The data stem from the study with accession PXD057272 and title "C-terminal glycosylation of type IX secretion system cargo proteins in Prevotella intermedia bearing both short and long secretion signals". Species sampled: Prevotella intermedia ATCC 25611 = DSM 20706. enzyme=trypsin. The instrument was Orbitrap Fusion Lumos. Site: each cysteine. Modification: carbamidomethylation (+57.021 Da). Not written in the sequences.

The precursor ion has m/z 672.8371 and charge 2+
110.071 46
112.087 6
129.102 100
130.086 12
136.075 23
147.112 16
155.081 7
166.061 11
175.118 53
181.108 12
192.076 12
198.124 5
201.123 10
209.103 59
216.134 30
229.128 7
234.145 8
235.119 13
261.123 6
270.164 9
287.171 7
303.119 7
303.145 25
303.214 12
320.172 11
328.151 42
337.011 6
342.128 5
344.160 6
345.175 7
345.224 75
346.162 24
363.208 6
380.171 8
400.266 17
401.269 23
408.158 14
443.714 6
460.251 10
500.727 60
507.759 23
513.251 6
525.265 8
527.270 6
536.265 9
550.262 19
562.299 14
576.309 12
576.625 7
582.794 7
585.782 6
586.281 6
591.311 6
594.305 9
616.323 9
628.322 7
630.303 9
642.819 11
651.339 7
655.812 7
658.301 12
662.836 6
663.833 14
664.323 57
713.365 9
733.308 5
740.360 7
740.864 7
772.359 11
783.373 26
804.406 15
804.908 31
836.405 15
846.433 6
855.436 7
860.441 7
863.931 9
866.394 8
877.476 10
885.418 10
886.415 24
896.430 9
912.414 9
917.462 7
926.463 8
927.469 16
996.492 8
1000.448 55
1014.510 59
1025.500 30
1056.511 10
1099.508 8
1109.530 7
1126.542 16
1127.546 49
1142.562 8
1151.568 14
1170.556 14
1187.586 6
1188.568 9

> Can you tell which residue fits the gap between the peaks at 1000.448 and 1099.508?
Measured gap 99.060 versus residue mass 99.068: a match to valine (V).

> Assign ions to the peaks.
175.12: y1 +R, 345.22: y3 +VA, 460.25: y4 +D, 783.37: y7 +GHE, 912.41: y8 +E, 1025.50: y9 +I, 513.25: y9^2, 591.31: y10^2 +R, 320.17: b2 +YR, 562.30: b4 +IE, 885.42: b7 +GHE, 1000.45: b8 +D, 500.73: b8^2, 1099.51: b9 +V, 550.26: b9^2, 1170.56: b10 +A, 585.78: b10^2, 229.13: y2-NH3, 582.79: y10-NH3^2, 303.15: b2-NH3, 1142.56: a10, 663.83: p-H2O^2, 664.32: p-NH3^2, 110.07: imm. H, 112.09: imm. R-NH3, 136.08: imm. Y, 586.28: b10^2 M+1

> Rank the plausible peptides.
YRIEGHEDVAR, 0.99
Probably co-isolated: AHHPYM(+15.99)IHPGFHTGDRK/3 at m/z 672.99, with 147.11: y1, 209.10: b2, 303.21: y2, 346.16: b3, 576.31: y5, 713.37: y6, 860.44: y7, 866.39: b7, 917.46: y8, 1014.51: y9, 1151.57: y10